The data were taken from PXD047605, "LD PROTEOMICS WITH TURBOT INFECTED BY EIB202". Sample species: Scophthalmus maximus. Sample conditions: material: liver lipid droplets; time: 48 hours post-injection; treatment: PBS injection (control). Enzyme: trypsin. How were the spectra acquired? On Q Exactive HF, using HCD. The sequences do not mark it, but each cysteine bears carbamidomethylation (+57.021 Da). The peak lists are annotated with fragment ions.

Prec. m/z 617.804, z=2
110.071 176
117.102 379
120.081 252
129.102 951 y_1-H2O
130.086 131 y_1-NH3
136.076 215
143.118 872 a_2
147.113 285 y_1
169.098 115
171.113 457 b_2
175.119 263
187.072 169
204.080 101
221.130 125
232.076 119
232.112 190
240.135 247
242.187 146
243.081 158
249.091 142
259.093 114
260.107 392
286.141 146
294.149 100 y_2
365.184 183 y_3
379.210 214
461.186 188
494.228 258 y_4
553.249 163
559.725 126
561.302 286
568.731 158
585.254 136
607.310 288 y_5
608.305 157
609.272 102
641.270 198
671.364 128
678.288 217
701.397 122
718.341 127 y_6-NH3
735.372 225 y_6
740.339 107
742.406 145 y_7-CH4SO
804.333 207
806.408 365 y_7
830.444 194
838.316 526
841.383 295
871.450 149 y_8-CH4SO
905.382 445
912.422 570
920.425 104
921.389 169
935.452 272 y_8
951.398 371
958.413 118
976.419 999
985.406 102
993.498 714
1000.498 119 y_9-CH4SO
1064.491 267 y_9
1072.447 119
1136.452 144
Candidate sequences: {"GLEEAQLEAM(ox)K": 0.99}
Mods: oxidation on M10
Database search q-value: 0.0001
Source protein: 2',3'-cyclic-nucleotide 3'-phosphodiesterase (cnp, A0A8D3A4N8)
Location: 513-523
Species: Scophthalmus maximus
Neutral mass: 1233.593 Da
Order taken from the database: G1-L2
Likely also present: VCATYM(ox)DGFR (2+, m/z 618.26): y_1 175.119, b_2 260.107, y_3 379.210, y_5 641.270, y_6 804.333, y_7 905.382, y_8 976.419, y_9 1136.452